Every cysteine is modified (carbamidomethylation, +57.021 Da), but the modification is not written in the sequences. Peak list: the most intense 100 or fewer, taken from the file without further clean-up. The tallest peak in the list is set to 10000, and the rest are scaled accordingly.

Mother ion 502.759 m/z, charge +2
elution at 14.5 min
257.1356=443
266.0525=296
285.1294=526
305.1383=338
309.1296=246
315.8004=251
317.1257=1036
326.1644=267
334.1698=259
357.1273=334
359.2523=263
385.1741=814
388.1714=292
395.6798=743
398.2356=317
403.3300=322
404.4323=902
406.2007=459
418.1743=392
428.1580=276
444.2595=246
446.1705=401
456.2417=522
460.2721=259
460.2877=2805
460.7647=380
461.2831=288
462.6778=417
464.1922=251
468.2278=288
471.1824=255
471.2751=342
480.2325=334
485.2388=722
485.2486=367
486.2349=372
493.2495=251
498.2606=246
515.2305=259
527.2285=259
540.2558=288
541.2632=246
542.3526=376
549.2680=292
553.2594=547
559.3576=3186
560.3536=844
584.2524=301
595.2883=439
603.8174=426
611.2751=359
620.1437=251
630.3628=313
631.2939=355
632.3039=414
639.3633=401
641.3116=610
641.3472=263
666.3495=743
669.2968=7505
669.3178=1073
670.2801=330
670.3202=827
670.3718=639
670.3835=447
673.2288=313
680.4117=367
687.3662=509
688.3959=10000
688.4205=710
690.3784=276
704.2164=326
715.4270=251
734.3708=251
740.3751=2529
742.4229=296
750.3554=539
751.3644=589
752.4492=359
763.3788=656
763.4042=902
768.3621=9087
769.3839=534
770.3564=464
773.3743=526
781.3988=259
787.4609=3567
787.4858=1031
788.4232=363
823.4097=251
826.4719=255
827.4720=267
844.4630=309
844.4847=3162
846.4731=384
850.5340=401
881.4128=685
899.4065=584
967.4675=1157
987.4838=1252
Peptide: CGVEVTLAR
Conf.: 0.99
Alternative assignments: n/a
Calculated monoisotopic mass: 1003.5121 Da
Share of listed intensity explained: 31%
Protein's organism: Caulobacter vibrioides
Observed mass: 1003.503 Da
Residues the ladder does not order: T6-R9
Matched peaks:
b3	317.1257
a4	418.1743
b4-H2O	428.1580
b4	446.1705
y4	460.2877
b5-H2O	527.2285
y5	559.3576
y6-H2O	670.3835
y6	688.3959
y7	787.4609
y8-H2O	826.4719
y8-NH3	827.4720
y8	844.4847

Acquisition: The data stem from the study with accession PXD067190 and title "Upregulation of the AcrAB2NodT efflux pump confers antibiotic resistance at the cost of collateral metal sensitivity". The biological material was derived from Caulobacter vibrioides. Recorded for this sample: material: whole cells (total protein fraction). For digestion, trypsin was used. MS used: timsTOF Pro.